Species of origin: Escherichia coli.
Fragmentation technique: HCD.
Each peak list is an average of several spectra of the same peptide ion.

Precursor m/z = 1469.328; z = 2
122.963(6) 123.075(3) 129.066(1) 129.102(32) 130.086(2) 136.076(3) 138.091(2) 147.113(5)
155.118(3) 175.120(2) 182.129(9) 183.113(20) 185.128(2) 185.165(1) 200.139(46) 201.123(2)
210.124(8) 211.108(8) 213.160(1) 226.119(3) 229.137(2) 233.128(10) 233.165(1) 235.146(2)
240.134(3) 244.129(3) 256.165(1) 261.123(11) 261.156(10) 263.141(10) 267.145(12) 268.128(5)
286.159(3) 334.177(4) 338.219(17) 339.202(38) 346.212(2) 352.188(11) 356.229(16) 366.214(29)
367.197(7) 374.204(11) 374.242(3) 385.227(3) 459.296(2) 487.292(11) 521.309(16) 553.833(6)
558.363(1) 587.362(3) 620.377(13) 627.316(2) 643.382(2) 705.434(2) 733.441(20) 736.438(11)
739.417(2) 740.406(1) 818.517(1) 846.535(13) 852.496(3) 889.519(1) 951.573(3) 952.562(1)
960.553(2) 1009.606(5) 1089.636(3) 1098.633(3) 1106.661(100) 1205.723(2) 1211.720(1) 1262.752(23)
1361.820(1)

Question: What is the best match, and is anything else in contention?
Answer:
* M[+15.9949]PQTREHILLGRQVGVPYIIVFLNK [95%]

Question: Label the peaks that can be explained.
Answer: 129.102 [y1-H2O]; 130.086 [y1-NH3]; 136.076 [immonium Y]; 147.113 [y1]; 244.129 [y2-NH3]; 256.165 [int(VGV)]; 261.156 [y2]; 356.229 [y3-H2O]; 374.204 [int(PYI)]; 374.242 [y3]; 487.292 [int(PYII)]; 521.309 [y4]; 620.377 [y5]; 1009.606 [y8]; 1089.636 [y9-NH3]; 1106.661 [y9]; 1205.723 [y10]; 1262.752 [y11]; 1361.820 [y12]

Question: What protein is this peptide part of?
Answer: Elongation factor Tu 2 (tufB, P0CE48), residues 113 to 137; it is shared, with other genes numbering 1.

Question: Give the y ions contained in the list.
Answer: y1, y2, y3, y4, y5, y8, y9, y10, y11 and y12.

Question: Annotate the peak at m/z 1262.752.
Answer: mz=1262.752; ion=y11; description=the last 11 residues (GVPYIIVFLNK), charge 1+

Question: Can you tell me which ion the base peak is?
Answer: The peak at m/z 1106.661 is assigned to y9, which represents the last 9 residues (PYIIVFLNK), charge 1+.